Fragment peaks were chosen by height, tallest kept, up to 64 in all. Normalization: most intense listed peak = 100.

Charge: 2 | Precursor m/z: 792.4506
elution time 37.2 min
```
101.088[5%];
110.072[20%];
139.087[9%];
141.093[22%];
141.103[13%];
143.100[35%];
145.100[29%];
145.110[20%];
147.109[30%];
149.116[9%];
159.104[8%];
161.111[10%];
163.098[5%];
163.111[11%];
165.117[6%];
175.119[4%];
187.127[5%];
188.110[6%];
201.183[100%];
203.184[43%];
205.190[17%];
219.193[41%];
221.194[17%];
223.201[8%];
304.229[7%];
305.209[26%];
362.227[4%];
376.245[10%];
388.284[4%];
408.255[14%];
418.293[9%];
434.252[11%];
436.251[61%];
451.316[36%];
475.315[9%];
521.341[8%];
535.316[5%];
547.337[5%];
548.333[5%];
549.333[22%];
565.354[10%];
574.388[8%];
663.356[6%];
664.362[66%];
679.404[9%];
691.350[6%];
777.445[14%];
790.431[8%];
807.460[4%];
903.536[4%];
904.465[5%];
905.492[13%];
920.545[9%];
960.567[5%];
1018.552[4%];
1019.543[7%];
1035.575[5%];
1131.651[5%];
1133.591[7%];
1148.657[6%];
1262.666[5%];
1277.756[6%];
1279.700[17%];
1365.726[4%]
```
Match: [iTRAQ8plex]-MLDLQNNK[iTRAQ8plex] [99%]
Calculated monoisotopic mass: 1582.8962 Da
Precursor mass error: -6.1 ppm
Matched intensity: 35%
Cleavages seen: 7 of 7
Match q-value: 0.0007
Organism: Homo sapiens
Measured neutral mass: 1582.887 Da
Order not fixed by the main ion series: none
Matched peaks:
```
101.088[5%] [?];
110.072[20%] [?];
139.087[9%] [?];
141.093[22%] [?];
141.103[13%] [?];
143.100[35%] [?];
145.100[29%] [?];
145.110[20%] [?];
147.109[30%] [?];
149.116[9%] [?];
159.104[8%] [?];
161.111[10%] [?];
163.098[5%] [?];
163.111[11%] [?];
165.117[6%] [?];
175.119[4%] [?];
187.127[5%] [?];
188.110[6%] [?];
201.183[100%] [?];
203.184[43%] [?];
205.190[17%] [?];
219.193[41%] [?];
221.194[17%] [?];
223.201[8%] [?];
304.229[7%] [?];
305.209[26%] [intact tag];
362.227[4%] [?];
376.245[10%] [?];
388.284[4%] [?];
408.255[14%] [a1];
418.293[9%] [?];
434.252[11%] [?];
436.251[61%] [b1];
451.316[36%] [y1];
475.315[9%] [?];
521.341[8%] [a2];
535.316[5%] [?];
547.337[5%] [?];
548.333[5%] [y2-NH3];
549.333[22%] [b2];
565.354[10%] [y2];
574.388[8%] [?];
663.356[6%] [?];
664.362[66%] [b3];
679.404[9%] [y3];
691.350[6%] [?];
777.445[14%] [b4];
790.431[8%] [y4-NH3];
807.460[4%] [y4];
903.536[4%] [?];
904.465[5%] [?];
905.492[13%] [b5];
920.545[9%] [y5];
960.567[5%] [?];
1018.552[4%] [y6-NH3];
1019.543[7%] [b6];
1035.575[5%] [y6];
1131.651[5%] [?];
1133.591[7%] [b7];
1148.657[6%] [y7];
1262.666[5%] [?];
1277.756[6%] [?];
1279.700[17%] [?];
1365.726[4%] [?]
```

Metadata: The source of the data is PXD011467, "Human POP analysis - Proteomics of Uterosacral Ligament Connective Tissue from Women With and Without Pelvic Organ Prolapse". Source species: Homo sapiens. Sample conditions: material: uterosacral ligament connective tissue. The protein sample was treated with trypsin for digestion. Tandem mass spectra were obtained on Q Exactive.